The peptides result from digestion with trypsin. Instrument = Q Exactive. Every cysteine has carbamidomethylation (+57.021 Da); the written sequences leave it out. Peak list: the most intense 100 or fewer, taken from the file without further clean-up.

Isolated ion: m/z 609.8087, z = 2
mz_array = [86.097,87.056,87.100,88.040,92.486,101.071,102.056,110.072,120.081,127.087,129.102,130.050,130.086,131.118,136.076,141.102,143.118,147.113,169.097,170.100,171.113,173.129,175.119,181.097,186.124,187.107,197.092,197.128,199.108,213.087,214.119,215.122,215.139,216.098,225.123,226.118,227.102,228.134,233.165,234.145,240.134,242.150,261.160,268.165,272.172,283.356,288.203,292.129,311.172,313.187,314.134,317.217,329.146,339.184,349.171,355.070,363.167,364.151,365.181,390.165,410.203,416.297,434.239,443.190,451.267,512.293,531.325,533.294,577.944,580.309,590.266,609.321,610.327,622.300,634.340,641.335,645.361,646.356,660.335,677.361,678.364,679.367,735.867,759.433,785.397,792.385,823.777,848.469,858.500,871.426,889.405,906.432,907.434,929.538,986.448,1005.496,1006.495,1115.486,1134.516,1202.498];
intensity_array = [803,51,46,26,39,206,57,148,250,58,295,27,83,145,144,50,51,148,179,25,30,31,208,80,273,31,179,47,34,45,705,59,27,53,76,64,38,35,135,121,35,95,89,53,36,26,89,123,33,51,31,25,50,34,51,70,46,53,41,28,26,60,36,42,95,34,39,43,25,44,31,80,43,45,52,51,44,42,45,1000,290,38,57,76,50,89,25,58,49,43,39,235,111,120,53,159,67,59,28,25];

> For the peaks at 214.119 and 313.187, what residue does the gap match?
Peak-to-peak difference 99.068; matches valine (V), residue mass 99.068.

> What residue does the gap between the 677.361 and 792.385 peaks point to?
Observed 115.024, residue mass 115.027, matched to aspartate (D).

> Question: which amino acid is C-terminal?
Arginine (R).

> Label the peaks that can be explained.
y5	677.361
imm(L/I)	86.097
b2	214.119
y5 isotope	678.364
a2	186.124
y7	906.432
y1	175.119
b2-NH3	197.092
y8	1005.496
imm(Y)	136.076
y7 isotope	907.434
y3	451.267
y2	288.203
y6	792.385
y8 isotope	1006.495
b2 isotope	215.122
imm(E)	102.056
imm(N)	87.056
b3	313.187
internal VND	329.146
imm(L/I) isotope	87.100
y5-NH3	660.335
internal DP	213.087
y4	580.309
internal NVND	443.190
y7-NH3	889.405
y5 2nd isotope	679.367
internal PE	227.102
y3-NH3	434.239
y5++	339.184
internal PE-CO	199.108
internal PEY	390.165
b4-NH3	410.203
imm(D)	88.040

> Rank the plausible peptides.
{"VNVNDPEYIR": 0.99}